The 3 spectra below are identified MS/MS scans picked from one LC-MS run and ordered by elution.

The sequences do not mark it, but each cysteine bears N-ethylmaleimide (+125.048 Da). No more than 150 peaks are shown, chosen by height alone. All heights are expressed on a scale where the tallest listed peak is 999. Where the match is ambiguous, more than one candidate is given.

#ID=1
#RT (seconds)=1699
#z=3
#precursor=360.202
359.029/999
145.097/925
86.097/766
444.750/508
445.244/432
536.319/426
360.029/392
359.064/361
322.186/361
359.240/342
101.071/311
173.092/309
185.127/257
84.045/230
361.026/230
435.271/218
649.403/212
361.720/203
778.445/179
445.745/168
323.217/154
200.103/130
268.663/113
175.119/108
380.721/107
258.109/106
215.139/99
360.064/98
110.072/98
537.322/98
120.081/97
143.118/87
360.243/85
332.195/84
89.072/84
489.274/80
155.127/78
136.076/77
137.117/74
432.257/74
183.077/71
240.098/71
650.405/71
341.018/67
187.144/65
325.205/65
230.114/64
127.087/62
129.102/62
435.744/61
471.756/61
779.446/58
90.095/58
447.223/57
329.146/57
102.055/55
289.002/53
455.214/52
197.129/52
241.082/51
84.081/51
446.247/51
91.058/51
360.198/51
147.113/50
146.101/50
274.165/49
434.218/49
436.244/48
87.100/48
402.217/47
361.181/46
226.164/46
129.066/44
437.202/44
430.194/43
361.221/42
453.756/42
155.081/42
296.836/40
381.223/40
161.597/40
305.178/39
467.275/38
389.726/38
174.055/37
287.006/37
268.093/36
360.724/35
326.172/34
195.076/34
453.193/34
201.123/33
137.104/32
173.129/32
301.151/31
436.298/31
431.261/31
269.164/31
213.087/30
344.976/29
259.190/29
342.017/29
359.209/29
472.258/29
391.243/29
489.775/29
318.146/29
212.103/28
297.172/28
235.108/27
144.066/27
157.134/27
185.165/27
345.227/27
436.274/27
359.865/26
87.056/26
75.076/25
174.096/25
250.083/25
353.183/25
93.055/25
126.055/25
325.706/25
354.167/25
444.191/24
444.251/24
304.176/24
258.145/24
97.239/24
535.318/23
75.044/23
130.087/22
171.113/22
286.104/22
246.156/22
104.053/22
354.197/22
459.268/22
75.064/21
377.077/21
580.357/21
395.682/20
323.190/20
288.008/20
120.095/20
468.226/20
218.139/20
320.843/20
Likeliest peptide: TAQEITIHR(+10)
Match confidence: 99%
Other contenders: none in contention
PTMs: a heavy SILAC label on R9; Matched intensity: 53%
Peak labels: 145.10 a2; 86.10 Imm-L/I; 444.75 y7-18^2+; 445.24 y7-17^2+; 536.32 y4; 322.19 y2; 101.07 Imm-Q; 173.09 b2; 185.13 y1; 84.05 Imm-E-18; 435.27 y3; 649.40 y5; 778.45 y6; 445.75 y7-17^2+ 13C; 200.10 internal AQ; 268.66 y4^2+; 380.72 y6-18^2+; 258.11 internal QE; 215.14 internal IT; 110.07 Imm-H; 537.32 y4 13C; 489.27 y8^2+; 240.10 internal QE-18; 650.41 y5 13C; 187.14 internal IT-28; 325.21 y5^2+; 230.11 internal QE-28; 779.45 y6 13C; 329.15 internal AQE; 102.06 Imm-E; 197.13 internal IT-18; 446.25 y7-17^2+ 13C2; 146.10 a2 13C; 87.10 Imm-L/I 13C; 430.19 b4; 453.76 y7^2+; 155.08 b2-18; 381.22 y6-18^2+ 13C; 161.60 y2^2+; 389.73 y6^2+; 301.15 b3; 269.16 y4^2+ 13C; 489.78 y8^2+ 13C; 436.27 y3 13C; 174.10 b2 13C; 325.71 y5^2+ 13C; 304.18 y2-18; 354.20 prec-18^3+; 323.19 y2 13C; 218.14 y3^2+

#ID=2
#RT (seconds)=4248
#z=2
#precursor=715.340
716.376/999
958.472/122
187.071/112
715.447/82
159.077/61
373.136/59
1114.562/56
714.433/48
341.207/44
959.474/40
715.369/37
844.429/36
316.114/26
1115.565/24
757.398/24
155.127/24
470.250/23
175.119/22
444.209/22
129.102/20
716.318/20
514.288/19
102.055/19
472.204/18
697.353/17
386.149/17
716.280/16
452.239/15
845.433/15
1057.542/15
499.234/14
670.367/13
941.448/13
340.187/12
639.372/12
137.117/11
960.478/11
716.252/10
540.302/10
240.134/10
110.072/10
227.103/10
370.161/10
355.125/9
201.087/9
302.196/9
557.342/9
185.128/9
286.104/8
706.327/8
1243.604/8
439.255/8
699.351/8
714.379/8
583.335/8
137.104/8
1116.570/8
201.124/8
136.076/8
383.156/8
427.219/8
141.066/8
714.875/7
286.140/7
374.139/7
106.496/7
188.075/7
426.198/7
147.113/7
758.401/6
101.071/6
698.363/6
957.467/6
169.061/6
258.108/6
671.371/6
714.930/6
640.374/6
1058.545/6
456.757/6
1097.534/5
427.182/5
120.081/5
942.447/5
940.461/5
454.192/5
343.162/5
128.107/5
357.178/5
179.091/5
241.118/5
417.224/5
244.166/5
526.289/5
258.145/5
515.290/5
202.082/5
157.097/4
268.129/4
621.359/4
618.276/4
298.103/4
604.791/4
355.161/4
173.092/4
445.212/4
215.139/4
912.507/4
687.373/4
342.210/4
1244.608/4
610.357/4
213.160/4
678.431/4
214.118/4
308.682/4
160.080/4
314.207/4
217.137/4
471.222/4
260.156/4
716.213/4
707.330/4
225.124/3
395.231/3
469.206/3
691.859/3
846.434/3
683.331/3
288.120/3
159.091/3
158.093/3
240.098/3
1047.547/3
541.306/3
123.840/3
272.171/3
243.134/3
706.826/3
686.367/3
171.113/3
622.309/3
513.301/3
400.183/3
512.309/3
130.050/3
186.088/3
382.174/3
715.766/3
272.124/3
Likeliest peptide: DAEGVNSSSIEWK(+8)
Match confidence: 99%
Other contenders: none in contention
PTMs: a heavy SILAC label on K13; Matched intensity: 38%
Peak labels: 958.47 y8; 187.07 b2; 159.08 a2; 373.14 b4; 1114.56 y10; 341.21 y2; 959.47 y8 13C; 844.43 y7; 316.11 b3; 1115.57 y10 13C; 757.40 y6; 155.13 y1; 470.25 y3; 444.21 a5; 129.10 internal GV-28; 102.06 Imm-E; 472.20 b5; 452.24 y3-18; 845.43 y7 13C; 1057.54 y9; 670.37 y5; 941.45 y8-17; 137.12 y1-18; 960.48 y8 13C2; 355.13 b4-18; 201.09 internal AE; 706.33 prec-18^2+; 1243.60 y11; 583.34 y4; 1116.57 y10 13C2; 201.12 internal SI; 286.14 internal EGV; 374.14 b4 13C; 188.08 b2 13C; 758.40 y6 13C; 169.06 b2-18; 258.11 internal AEG; 671.37 y5 13C; 1058.55 y9 13C; 1097.53 y10-17; 942.45 y8-17 13C; 940.46 y8-18; 454.19 b5-18; 357.18 internal AEGV; 202.08 internal NS; 157.10 internal GV; 268.13 internal EGV-18; 298.10 b3-18; 173.09 internal AE-28; 445.21 a5 13C; 215.14 internal IE-28; 342.21 y2 13C; 1244.61 y11 13C; 214.12 internal VN; 160.08 a2 13C; 471.22 y8-17^2+; 707.33 prec-18^2+ 13C2; 225.12 internal IE-18; 846.43 y7 13C2; 288.12 a3; 159.09 Imm-W; 240.10 internal AEG-18; 243.13 internal IE; 706.83 prec-18^2+ 13C; 622.31 y11^2+; 400.18 internal EGVN

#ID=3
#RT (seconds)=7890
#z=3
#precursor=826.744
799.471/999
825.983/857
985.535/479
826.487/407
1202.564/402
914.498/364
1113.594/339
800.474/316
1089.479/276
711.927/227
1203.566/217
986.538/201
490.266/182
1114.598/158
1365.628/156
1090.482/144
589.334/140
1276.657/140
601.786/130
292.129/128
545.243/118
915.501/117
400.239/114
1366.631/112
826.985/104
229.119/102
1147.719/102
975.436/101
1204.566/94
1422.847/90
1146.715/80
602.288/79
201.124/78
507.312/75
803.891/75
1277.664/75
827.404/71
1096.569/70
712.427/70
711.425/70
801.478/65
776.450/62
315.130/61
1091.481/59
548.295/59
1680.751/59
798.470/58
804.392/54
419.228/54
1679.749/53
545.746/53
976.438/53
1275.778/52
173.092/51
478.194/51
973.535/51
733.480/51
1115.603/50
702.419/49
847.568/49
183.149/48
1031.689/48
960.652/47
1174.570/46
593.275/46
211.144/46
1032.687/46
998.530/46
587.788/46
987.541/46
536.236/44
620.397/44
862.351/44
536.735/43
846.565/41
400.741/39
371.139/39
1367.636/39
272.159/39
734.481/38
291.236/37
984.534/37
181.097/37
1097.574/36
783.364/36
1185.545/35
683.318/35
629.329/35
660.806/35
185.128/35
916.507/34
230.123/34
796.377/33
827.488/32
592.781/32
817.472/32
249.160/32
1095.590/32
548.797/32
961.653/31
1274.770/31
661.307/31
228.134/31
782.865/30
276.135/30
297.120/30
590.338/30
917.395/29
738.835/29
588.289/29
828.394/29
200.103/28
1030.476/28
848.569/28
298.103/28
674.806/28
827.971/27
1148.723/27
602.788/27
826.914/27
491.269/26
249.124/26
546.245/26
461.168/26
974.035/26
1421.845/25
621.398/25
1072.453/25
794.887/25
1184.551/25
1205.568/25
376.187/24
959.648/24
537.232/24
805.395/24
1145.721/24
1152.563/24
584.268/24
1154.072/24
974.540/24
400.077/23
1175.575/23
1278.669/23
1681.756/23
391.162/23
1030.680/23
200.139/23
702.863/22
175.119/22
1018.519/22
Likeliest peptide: TASYMHGNLNLYQADPLVAFSR(+10)
Match confidence: 99%
Other contenders: none in contention
PTMs: a heavy SILAC label on R22; Matched intensity: 63%
Peak labels: 799.47 y7; 985.54 y9; 1202.56 b11; 914.50 y8; 1113.59 y10; 800.47 y7 13C; 1089.48 b10; 1203.57 b11 13C; 986.54 y9 13C; 490.27 y4; 1114.60 y10 13C; 1365.63 b12; 1090.48 b10 13C; 589.33 y5; 1276.66 y11; 601.79 b11^2+; 292.13 internal YQ; 545.24 b10^2+; 915.50 y8 13C; 400.24 y7^2+; 1366.63 b12 13C; 975.44 b9; 1204.57 b11 13C2; 602.29 b11^2+ 13C; 1277.66 y11 13C; 1096.57 y10-17; 801.48 y7 13C2; 315.13 internal QAD; 1091.48 b10 13C2; 548.30 y10-18^2+; 1680.75 b15 13C; 419.23 y3; 1679.75 b15; 545.75 b10^2+ 13C; 976.44 b9 13C; 173.09 b2; 478.19 internal YQAD; 1115.60 y10 13C2; 702.42 y6; 183.15 internal PL-28; 1174.57 a11; 593.28 b11-17^2+; 211.14 internal PL; 987.54 y9 13C2; 536.24 b10-18^2+; 862.35 b8; 536.74 b10-18^2+ 13C; 400.74 y7^2+ 13C; 1367.64 b12 13C2; 272.16 y2; 1097.57 y10-17 13C; 783.36 b14^2+ 13C; 1185.55 b11-17; 683.32 b12^2+; 185.13 y1; 916.51 y8 13C2; 592.78 b11-18^2+; 1095.59 y10-18; 548.80 y10-18^2+ 13C; 228.13 internal NL; 782.87 b14^2+; 590.34 y5 13C; 738.84 b13-17^2+; 200.10 internal QA; 674.81 b12-17^2+; 602.79 b11^2+ 13C2; 491.27 y4 13C; 546.25 b10^2+ 13C2; 1072.45 b10-17; 1184.55 b11-18; 1205.57 b11 13C3; 537.23 b10-18^2+ 13C2; 1175.58 a11 13C; 1278.67 y11 13C2; 1681.76 b15 13C2; 200.14 internal NL-28

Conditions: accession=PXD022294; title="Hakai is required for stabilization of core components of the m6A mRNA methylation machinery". Sample: Drosophila melanogaster. enzyme=trypsin. The fragmentation method was HCD, and the measurements were made on Q Exactive Plus.